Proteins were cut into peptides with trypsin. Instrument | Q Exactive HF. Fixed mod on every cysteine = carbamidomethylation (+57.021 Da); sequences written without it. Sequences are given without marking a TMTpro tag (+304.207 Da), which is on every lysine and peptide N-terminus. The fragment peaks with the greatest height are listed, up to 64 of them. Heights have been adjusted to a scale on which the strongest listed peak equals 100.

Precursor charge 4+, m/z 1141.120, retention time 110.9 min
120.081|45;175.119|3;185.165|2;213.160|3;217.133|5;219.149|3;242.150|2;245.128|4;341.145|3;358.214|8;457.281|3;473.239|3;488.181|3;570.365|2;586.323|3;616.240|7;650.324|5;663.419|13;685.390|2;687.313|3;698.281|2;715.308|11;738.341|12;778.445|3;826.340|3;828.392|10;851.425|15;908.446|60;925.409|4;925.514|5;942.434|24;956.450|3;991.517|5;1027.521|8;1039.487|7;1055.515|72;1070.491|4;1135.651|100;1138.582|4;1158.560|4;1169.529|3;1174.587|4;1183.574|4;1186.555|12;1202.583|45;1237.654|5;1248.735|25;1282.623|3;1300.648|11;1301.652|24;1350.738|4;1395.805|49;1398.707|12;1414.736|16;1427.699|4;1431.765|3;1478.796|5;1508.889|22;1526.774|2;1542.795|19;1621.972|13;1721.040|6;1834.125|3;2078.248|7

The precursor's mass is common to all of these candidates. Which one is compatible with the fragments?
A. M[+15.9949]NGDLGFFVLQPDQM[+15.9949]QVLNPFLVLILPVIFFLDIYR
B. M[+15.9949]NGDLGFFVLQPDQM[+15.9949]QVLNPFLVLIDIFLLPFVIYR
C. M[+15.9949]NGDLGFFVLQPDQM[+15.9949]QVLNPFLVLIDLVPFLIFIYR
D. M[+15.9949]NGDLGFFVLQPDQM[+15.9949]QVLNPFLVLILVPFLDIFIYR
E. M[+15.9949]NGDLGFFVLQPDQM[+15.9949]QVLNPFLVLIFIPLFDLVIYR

E fits best. Per candidate, the matched b and y ions number 15 for A, 15 for B, 15 for C, 15 for D and 20 for E.

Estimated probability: 0.99
Marked peaks: 1135.651 y9+; 1055.515 b7+; 908.446 b6+; 1395.805 y11+; 1202.583 b8+; 120.081 immonium F; 1248.735 y10+; 1301.652 b9+; 1508.889 y12+; 1542.795 b11+; 1414.736 b10+; 851.425 b5+; 663.419 y5+; 1621.972 y13+; 738.341 b4+; 715.308 int(PDQM[+15.9949]QV); 358.214 int(PFL); 1027.521 a7+; 616.240 int(PDQM[+15.9949]Q); 2078.248 y17+; 1721.040 y14+; 1237.654 b9-CH4SO+; 217.133 int(PF-CO); 925.514 y7+; 1478.796 b11-CH4SO+; 991.517 b7-CH4SO+; 1350.738 b10-CH4SO+; 1138.582 b8-CH4SO+; 1174.587 a8+; 245.128 int(PF); 213.160 int(VL); 488.181 int(PDQM[+15.9949]); 457.281 int(PFLV); 175.119 y1+; 341.145 int(QPD); 778.445 y6+; 586.323 int(PLFDL); 473.239 int(PLFD); 1834.125 y15+; 570.365 int(PFLVL); 242.150 int(LQ); 685.390 int(PLFDLV); 185.165 int(VL-CO)